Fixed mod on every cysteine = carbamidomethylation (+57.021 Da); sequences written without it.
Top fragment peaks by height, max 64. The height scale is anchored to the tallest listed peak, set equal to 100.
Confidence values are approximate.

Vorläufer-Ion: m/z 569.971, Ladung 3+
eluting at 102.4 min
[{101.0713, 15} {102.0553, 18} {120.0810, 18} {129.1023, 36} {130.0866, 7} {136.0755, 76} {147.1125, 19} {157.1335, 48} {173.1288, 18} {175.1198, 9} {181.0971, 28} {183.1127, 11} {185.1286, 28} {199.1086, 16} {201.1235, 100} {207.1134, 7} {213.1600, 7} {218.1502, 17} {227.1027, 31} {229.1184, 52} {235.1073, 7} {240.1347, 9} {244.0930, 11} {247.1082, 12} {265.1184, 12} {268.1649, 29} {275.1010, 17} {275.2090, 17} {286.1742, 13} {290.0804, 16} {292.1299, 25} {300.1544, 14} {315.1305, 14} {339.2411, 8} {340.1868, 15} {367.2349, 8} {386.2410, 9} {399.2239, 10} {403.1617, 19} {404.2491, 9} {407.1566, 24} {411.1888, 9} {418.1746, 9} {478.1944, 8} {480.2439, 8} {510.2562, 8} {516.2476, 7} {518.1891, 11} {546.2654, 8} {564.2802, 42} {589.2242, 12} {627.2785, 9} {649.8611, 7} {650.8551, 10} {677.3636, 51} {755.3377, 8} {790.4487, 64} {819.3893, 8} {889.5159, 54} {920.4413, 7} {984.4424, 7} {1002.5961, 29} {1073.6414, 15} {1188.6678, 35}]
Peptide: VEYQDALVLLCEKK
Assignment confidence: near certain, 99%
Modifications: only the fixed ones; Share of listed intensity explained: 71%; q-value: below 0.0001; Precursor neutral mass: 1706.891 Da
Assignments:
147.1125 → y1
275.2090 → y2
404.2491 → y3
564.2802 → y4
677.3636 → y5
790.4487 → y6
889.5159 → y7
1002.5961 → y8
1073.6414 → y9
1188.6678 → y10
229.1184 → b2
819.3893 → b7
129.1023 → y1-H2O
130.0866 → y1-NH3
386.2410 → y3-H2O
546.2654 → y4-H2O
649.8611 → y11-H2O^2+
201.1235 → a2
157.1335 → internal AL-CO
185.1286 → internal AL
213.1600 → internal LV
244.0930 → internal QD
290.0804 → internal CE
292.1299 → internal YQ
300.1544 → internal DAL
315.1305 → internal QDA
399.2239 → internal DALV
403.1617 → internal LCE
407.1566 → internal YQD
418.1746 → internal CEK
478.1944 → internal YQDA
516.2476 → internal LLCE
101.0713 → imm Q
102.0553 → imm E
136.0755 → imm Y

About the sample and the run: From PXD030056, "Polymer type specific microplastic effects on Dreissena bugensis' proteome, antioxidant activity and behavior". Sample from Dreissena rostriformis bugensis. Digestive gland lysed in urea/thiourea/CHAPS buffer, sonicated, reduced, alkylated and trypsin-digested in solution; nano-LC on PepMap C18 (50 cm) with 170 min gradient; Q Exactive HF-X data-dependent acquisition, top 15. The sample: material: digestive gland. The digestion used trypsin. Data were collected on Q Exactive HF-X.